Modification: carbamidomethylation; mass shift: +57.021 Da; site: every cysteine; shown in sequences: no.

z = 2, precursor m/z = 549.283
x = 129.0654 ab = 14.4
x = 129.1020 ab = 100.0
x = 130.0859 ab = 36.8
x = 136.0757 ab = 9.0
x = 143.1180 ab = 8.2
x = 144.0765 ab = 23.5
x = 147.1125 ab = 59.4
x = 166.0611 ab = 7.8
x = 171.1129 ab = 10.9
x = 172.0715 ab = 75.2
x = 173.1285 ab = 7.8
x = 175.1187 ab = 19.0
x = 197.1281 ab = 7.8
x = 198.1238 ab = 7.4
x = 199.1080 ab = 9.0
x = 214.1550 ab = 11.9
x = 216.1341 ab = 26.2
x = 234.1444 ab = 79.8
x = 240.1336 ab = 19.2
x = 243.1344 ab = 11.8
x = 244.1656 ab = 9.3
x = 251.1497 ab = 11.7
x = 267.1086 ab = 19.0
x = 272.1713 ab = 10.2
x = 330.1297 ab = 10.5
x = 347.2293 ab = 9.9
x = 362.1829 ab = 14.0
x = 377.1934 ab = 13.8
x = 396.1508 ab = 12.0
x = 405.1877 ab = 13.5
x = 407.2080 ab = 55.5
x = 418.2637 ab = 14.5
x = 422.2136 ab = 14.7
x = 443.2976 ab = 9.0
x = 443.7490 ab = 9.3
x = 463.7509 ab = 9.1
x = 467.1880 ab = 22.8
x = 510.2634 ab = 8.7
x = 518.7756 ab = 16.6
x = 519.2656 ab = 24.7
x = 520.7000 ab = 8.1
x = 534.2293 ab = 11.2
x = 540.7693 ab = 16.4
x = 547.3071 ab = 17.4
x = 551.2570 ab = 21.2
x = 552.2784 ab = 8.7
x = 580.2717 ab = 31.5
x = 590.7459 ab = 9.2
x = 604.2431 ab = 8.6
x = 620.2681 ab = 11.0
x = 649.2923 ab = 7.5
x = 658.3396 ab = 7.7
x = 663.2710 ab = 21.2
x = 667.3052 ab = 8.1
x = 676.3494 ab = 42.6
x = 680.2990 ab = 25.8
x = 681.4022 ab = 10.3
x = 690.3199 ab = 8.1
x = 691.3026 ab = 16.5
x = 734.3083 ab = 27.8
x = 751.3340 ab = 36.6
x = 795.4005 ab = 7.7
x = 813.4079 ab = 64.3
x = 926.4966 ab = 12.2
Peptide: (+43.01)-QIHEEALSK
Posterior probability: 99%
PTMs: carbamylation on the N-terminus | Formula: C46H76N14O17 | Intensity explained: 70% | Protein: Presequence protease, mitochondrial (PITRM1, Q5JRX3) | Residues: 279-287 | Taxon: Homo sapiens | Precursor neutral mass: 1096.551 Da | Stretches of unproven order: none
Identified fragments:
129.1020,y1-H2O+
234.1444,y2+
172.0715,b1+
813.4079,y7+
147.1125,y1+
407.2080,y7++
676.3494,y6+
130.0859,y1-NH3+
751.3340,b6+
734.3083,b6-NH3+
216.1341,y2-H2O+
680.2990,b5+
144.0765,a1+
467.1880,internal HEEA
663.2710,b5-NH3+
551.2570,b4+
267.1086,internal HE
547.3071,y5+
540.7693,precursor-NH3++
422.2136,b3+
418.2637,y4+
405.1877,b3-NH3+
926.4966,y8+
396.1508,internal HEE
251.1497,internal IH
534.2293,b4-NH3+
330.1297,internal EEA
347.2293,y3+
463.7509,y8++
795.4005,y7-H2O+
658.3396,y6-H2O+

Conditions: Derived from Homo sapiens. Experimental condition: clinical group: histologically normal; time: fetal; material: testis; extract: basic reversed-phase peptide fractionation; method: basic reversed-phase fractionation, LTQ Orbitrap Elite; fraction: 06. Proteins were cut into peptides with trypsin. Fragmentation type: HCD.